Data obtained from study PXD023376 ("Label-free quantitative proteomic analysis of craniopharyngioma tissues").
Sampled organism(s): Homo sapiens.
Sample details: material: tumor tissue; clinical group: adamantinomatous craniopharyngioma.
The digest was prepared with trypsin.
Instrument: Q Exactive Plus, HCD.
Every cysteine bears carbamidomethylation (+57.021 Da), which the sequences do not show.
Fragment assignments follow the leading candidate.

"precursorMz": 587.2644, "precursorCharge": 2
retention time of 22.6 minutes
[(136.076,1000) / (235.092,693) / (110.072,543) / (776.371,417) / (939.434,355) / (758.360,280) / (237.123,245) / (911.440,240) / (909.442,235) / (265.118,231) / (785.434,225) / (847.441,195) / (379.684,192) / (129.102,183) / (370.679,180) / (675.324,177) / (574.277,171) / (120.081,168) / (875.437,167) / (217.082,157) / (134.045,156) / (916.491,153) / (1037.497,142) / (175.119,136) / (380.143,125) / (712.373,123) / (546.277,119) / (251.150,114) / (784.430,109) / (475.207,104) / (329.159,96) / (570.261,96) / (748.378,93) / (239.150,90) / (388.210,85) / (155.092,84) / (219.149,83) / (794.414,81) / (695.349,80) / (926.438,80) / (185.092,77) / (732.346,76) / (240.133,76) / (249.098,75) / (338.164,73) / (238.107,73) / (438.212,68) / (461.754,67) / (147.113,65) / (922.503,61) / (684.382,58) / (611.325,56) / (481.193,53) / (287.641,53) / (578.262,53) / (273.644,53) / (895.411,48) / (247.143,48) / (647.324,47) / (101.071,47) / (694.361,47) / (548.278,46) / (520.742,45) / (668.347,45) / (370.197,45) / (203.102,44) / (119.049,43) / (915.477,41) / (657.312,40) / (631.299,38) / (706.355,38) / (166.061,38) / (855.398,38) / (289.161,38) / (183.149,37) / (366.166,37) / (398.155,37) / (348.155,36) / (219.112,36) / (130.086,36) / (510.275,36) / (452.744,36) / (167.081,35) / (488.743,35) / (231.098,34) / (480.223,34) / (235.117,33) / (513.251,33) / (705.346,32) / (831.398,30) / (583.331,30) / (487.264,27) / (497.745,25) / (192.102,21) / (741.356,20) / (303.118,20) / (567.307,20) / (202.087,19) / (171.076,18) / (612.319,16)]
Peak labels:
ion	m/z
y1+	134.05
y2+	235.09
y3+	398.16
b4+	475.21
b5+	574.28
b5++	287.64
b6+	675.32
b6++	338.16
b7+	776.37
b8+	939.43
b9++	520.74
y2-H2O+	217.08
y3-H2O+	380.14
y4-H2O+	481.19
b5-CH4SO+	510.28
b6-CH4SO+	611.33
b6-H2O+	657.31
b6-H2O++	329.16
b7-CH4SO+	712.37
b7-H2O+	758.36
b7-H2O++	379.68
b8-CH4SO+	875.44
a5+	546.28
a6+	647.32
a7+	748.38
a8+	911.44
p-H2O++	578.26
internal-TTY-H2O	348.16
internal-TTY	366.17
imm(Y)	136.08
Proposed peptide: RGNM(ox)VTTYTD
Probability: 99%
Alternatives: none close
Modified residues: oxidation on M4
Mass error: +0.9 ppm
Cleavages seen: 6 of 9
Protein: DnaJ homolog subfamily B member 9 (DNAJB9, Q9UBS3)
Location: 210-219
Organism: Homo sapiens
Measured neutral mass: 1172.514 Da
Residues whose order the peaks leave open: R1-M4